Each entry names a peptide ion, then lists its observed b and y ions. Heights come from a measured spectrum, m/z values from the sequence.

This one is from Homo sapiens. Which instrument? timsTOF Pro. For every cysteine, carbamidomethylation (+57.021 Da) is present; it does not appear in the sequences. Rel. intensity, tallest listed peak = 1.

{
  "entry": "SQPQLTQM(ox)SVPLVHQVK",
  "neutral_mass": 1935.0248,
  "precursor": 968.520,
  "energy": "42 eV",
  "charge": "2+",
  "ions": [[374.240, 0.286, "y3"], [441.209, 0.536, "b4"], [511.299, 0.560, "y4"], [554.293, 0.583, "b5"], [655.341, 0.238, "b6"], [820.504, 0.631, "y7"], [1116.535, 0.357, "b10"], [1153.640, 1.000, "y10"]]
}

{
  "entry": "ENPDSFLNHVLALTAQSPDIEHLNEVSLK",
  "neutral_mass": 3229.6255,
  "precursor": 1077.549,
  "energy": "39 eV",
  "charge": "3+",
  "ions": [[347.229, 0.608, "y3"], [446.297, 0.103, "y4"], [543.205, 0.608, "b5"], [591.330, 0.598, "y10^2+"], [669.328, 0.423, "b12^2+"], [689.383, 0.423, "y6"], [697.370, 0.536, "y12^2+"], [725.870, 0.752, "b13^2+"], [740.886, 0.526, "y13^2+"], [802.467, 0.526, "y7"], [803.357, 0.536, "b7"], [811.912, 0.670, "b15^2+"], [890.957, 0.773, "y16^2+"], [917.400, 0.227, "b8"], [939.526, 0.134, "y8"], [947.499, 1.000, "y17^2+"], [1025.497, 0.567, "b19^2+"], [1039.560, 0.608, "y19^2+"], [1082.039, 0.443, "b20^2+"], [1146.561, 0.794, "b21^2+"], [1181.652, 0.227, "y10"], [1215.090, 0.608, "b22^2+"], [1337.648, 0.186, "b12"], [1393.732, 0.289, "y12"], [1442.709, 0.546, "b26^2+"]]
}

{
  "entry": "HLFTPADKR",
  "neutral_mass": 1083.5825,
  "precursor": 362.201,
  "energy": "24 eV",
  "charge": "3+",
  "ions": [[251.150, 0.563, "b2"], [303.214, 0.718, "y2"], [334.182, 0.514, "b6^2+"], [398.219, 1.000, "b3"], [418.241, 0.514, "y3"], [474.269, 0.155, "y8^2+"], [489.278, 0.366, "y4"], [499.266, 0.507, "b4"], [586.331, 0.345, "y5"], [596.319, 0.155, "b5"], [687.378, 0.275, "y6"], [834.447, 0.556, "y7"]]
}

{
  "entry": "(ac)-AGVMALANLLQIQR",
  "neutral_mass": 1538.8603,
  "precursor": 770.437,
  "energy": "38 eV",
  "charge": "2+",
  "ions": [[303.178, 0.695, "y2"], [416.262, 0.966, "y3"], [544.320, 1.000, "y4"], [656.344, 0.932, "b7"], [657.404, 0.695, "y5"], [770.387, 0.610, "b8"], [770.488, 0.475, "y6"], [884.531, 0.475, "y7"], [955.568, 0.966, "y8"], [1068.652, 0.661, "y9"]]
}

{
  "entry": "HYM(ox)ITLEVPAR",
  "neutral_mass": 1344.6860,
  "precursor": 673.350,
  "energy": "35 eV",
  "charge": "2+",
  "ions": [[246.156, 0.540, "y2"], [301.130, 1.000, "b2"], [343.209, 0.787, "y3"], [442.277, 0.966, "y4"], [448.165, 0.135, "b3"], [561.249, 0.315, "b4"], [571.320, 0.112, "y5"], [662.297, 0.405, "b5"], [684.404, 0.910, "y6"], [775.381, 0.382, "b6"], [785.452, 0.865, "y7"], [898.536, 0.674, "y8"], [1045.571, 0.674, "y9"], [1171.582, 0.157, "b10"], [1208.634, 0.259, "y10"]]
}

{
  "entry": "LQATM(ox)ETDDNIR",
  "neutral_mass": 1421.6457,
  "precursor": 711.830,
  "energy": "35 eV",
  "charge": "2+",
  "ions": [[242.150, 0.545, "b2"], [288.203, 0.261, "y2"], [313.187, 0.648, "b3"], [402.246, 1.000, "y3"], [414.235, 0.375, "b4"], [517.273, 0.705, "y4"], [561.270, 0.568, "b5"], [632.300, 0.114, "y5"], [733.348, 0.773, "y6"], [862.390, 0.841, "y7"], [1009.425, 0.273, "y8"], [1110.473, 0.807, "y9"], [1181.510, 0.477, "y10"]]
}

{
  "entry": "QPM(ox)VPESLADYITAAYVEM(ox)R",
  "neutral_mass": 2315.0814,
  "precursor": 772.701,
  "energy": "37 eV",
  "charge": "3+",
  "ions": [[322.154, 0.808, "y2"], [373.154, 0.808, "b3"], [451.197, 0.539, "y3"], [472.222, 0.910, "b4"], [535.271, 0.782, "y9^2+"], [550.265, 0.487, "y4"], [569.275, 0.333, "b5"], [698.318, 0.705, "b6"], [713.329, 1.000, "y5"], [766.377, 0.731, "y13^2+"], [784.366, 0.769, "y6"], [785.350, 0.615, "b7"], [855.403, 0.398, "y7"], [898.434, 0.731, "b8"], [956.451, 0.744, "y8"], [1069.535, 0.436, "y9"], [1084.498, 0.551, "b10"], [1232.598, 0.487, "y10"], [1247.561, 0.680, "b11"]]
}

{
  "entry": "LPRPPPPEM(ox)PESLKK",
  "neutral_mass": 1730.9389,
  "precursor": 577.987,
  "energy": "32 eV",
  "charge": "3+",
  "ions": [[232.653, 0.489, "b4^2+"], [281.179, 1.000, "b5^2+"], [329.705, 0.715, "b6^2+"], [367.245, 0.073, "b3"], [442.753, 0.584, "b8^2+"], [464.298, 0.847, "b4"], [475.324, 0.204, "y4"], [701.419, 0.591, "y6"], [793.424, 0.204, "b14^2+"], [809.935, 0.321, "y14^2+"], [848.455, 0.387, "y7"], [884.499, 0.161, "b8"], [1031.534, 0.350, "b9"]]
}